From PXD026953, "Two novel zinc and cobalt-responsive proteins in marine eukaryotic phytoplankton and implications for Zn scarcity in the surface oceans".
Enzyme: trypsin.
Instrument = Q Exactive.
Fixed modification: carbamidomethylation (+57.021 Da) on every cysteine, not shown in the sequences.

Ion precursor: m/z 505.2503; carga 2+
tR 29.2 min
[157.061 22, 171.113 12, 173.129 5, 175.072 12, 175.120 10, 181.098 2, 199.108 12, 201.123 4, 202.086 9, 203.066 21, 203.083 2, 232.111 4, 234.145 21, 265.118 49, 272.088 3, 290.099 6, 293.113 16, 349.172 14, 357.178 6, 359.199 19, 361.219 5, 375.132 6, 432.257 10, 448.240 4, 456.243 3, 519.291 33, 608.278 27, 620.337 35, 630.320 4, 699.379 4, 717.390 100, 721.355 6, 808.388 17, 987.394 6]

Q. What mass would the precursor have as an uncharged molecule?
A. Computed: 1008.486 Da. Method: (m/z − 1.00728) × 2.

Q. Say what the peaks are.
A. int(AV) 171.113, y1 175.120, int(PT-H2O) 181.098, int(PT) 199.108, a2 265.118, b2 293.113, int(PTSA) 357.178, y7++ 359.199, y3 361.219, y4 432.257, int(PTSAV) 456.243, y5 519.291, y6 620.337, y7-H2O 699.379, y7 717.390

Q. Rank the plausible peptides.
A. YEPTSAVSR (near certain)

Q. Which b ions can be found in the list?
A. b2.

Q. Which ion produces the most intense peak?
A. m/z 717.390 = y7; the last 7 residues (PTSAVSR), charge 1+.

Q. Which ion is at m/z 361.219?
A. m/z 361.219 is y3: the last 3 residues (VSR), charge 1+.